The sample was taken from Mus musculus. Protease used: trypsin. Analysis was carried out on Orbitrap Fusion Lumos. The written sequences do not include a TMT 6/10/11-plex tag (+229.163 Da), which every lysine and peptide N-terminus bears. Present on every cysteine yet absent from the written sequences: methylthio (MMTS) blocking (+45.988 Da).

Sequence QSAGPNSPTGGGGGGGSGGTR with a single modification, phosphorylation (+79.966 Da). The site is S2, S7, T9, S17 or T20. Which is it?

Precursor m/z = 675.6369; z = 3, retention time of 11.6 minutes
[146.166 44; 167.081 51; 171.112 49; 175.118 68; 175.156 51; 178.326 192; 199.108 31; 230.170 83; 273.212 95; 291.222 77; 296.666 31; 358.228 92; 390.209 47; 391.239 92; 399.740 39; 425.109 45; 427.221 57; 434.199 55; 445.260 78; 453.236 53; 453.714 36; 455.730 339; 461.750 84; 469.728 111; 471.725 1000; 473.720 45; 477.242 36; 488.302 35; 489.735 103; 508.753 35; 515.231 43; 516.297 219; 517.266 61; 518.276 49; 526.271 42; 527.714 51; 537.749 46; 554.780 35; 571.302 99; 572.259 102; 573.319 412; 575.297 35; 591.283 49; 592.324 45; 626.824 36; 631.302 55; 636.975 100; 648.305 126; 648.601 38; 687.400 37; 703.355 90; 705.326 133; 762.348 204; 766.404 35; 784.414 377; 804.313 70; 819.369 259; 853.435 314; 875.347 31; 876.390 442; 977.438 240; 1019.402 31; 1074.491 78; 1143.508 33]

QSAGPNS[+79.9663]PTGGGGGGGSGGTR, with S7 as the site. Judged by y(14)++ at 537.749, y(13) at 977.438 and y(14) at 1074.491, the fit is to S7 and not to T9. Localization to S7 is in line with b(3) at 516.297, b(4) at 573.319 and b(6) at 784.414; localization to S2 is not. Putting the modification on S7 matches y(11) at 819.369, y(12) at 876.390 and y(13) at 977.438; putting it on S17 does not.

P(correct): 99%
Explained peaks:
  171.112 PT-CO internal
  175.118 y(1)
  199.108 PT internal
  230.170 intact tag
  358.228 b(1)
  390.209 y(4)
  445.260 b(2)
  477.242 y(5)
  488.302 a(3)
  516.297 b(3)
  537.749 y(14)++
  572.259 y(15)-H3PO4++
  573.319 b(4)
  591.283 y(7)
  648.305 y(8)
  705.326 y(9)
  762.348 y(10)
  766.404 b(6)-H2O
  784.414 b(6)
  819.369 y(11)
  853.435 b(7)-H3PO4
  876.390 y(12)
  977.438 y(13)
  1074.491 y(14)
  1143.508 y(15)-H3PO4